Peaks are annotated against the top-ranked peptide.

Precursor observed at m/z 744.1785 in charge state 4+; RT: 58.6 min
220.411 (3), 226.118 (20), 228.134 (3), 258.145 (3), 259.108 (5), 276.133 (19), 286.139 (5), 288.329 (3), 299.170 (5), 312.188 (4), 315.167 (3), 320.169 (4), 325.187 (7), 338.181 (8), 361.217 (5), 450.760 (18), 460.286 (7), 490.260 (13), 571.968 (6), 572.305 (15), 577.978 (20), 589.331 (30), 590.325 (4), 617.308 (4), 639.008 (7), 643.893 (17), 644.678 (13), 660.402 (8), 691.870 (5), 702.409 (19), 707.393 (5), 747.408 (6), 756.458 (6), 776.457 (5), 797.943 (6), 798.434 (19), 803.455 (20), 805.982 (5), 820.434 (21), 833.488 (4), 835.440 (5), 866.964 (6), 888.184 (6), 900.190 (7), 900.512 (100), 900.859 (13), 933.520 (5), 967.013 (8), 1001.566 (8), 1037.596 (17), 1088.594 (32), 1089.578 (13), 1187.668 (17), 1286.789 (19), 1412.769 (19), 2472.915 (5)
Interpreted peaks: 361.217 (y3 +VSR), 490.260 (y4 +E), 589.331 (y5 +V), 702.409 (y6 +L), 803.455 (y7 +T), 900.512 (y8 +P), 450.760 (y8++), 1001.566 (y9 +T), 1088.594 (y10 +S), 1187.668 (y11 +V), 1412.769 (y13 +PQ), 900.190 (y24+++), 276.133 (b2 +FQ), 1037.596 (b18++), 572.305 (y5-NH3), 747.408 (y14-H2O++), 259.108 (b2-NH3), 226.118 (internal-PQ), 228.134 (internal-QV), 286.139 (internal-STP), 299.170 (internal-NAL), 312.188 (internal-PTL), 315.167 (internal-QVS), 320.169 (internal-RY), 325.187 (internal-VPQ)
Proposed sequence: FQNALLVRYTKKVPQVSTPTLVEVSR
Confidence: 90%
Other possibilities: n/a
PTMs: none | Molecular formula: C135H225N37O38 | Theoretical neutral mass: 2972.6811 Da | Precursor mass error: +1.3 ppm | Cleavages seen: 11 of 25 | Species: Homo sapiens | Measured neutral mass: 2972.685 Da | Residues the ladder does not order: F1-Q2, N3-V13, P14-Q15, V24-R26

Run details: Sample: Homo sapiens. Conditions of this sample: material: urine; method: MStern blot, Q Exactive, 75 min gradient, DDA. For digestion, trypsin was used. Fragmentation technique: HCD.